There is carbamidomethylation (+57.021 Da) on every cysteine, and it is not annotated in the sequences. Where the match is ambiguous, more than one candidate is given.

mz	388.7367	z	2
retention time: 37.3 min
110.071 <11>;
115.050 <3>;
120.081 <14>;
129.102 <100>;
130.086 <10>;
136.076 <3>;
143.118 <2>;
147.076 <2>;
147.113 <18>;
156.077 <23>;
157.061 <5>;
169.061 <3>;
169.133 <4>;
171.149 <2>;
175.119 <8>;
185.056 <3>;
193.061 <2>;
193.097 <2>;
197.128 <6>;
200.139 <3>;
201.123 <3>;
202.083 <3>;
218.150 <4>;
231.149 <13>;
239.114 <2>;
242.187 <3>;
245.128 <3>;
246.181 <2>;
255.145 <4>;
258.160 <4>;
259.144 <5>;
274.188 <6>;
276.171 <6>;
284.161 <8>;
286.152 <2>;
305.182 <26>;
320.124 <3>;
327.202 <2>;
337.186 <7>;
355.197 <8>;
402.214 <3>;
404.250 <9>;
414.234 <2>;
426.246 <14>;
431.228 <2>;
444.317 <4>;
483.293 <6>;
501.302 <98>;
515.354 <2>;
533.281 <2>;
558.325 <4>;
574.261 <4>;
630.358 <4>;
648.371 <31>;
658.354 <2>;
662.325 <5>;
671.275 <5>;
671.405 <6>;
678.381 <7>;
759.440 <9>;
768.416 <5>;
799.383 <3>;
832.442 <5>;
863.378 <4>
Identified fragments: y1 at 147.113; y2 at 218.150; y3 at 305.182; y4 at 404.250; y5 at 501.302; y6 at 648.371; b2 at 276.171; b6 at 630.358; y1-H2O at 129.102; y1-NH3 at 130.086; y2-H2O at 200.139; y2-NH3 at 201.123; y5-H2O at 483.293; b2-H2O at 258.160; b2-NH3 at 259.144; internal-PV-CO at 169.133; internal-PV at 197.128; internal-FP at 245.128; internal-PVS at 284.161; internal-PVSA at 355.197; internal-FPVS at 431.228; imm. F at 120.081
Possible peptides:
  KFPVSAK | confident
Calculated monoisotopic mass: 775.4592 Da
Precursor mass error: -0.5 ppm
Matched intensity: 65%
Measured neutral mass: 775.459 Da
Residues whose order the peaks leave open: none

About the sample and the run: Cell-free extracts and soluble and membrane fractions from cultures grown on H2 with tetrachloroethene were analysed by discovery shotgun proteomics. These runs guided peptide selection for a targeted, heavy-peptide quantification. Proteins were cut into peptides with trypsin. The experiment used Orbitrap Exploris 480 as its mass spectrometer.